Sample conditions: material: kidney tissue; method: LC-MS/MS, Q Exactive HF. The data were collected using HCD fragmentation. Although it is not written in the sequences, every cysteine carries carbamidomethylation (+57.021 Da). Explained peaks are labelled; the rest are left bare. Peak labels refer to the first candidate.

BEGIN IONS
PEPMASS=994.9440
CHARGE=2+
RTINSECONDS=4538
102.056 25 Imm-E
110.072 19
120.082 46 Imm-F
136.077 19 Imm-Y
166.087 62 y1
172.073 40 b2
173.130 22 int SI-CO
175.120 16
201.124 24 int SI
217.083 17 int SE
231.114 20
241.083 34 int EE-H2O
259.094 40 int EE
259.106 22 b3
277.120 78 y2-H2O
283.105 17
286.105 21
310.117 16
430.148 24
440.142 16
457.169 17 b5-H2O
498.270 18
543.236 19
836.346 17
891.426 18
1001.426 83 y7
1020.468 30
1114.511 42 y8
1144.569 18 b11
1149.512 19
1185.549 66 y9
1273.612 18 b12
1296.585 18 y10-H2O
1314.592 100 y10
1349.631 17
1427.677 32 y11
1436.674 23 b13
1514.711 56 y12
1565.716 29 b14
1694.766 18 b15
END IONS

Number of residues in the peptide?
It contains 17 residues.

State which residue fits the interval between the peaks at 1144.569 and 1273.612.
The difference is 129.043, which corresponds to glutamate (E), residue mass 129.043.

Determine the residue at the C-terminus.
F, phenylalanine.

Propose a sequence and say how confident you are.
GNSSESIEAIREYEEEF [0.99]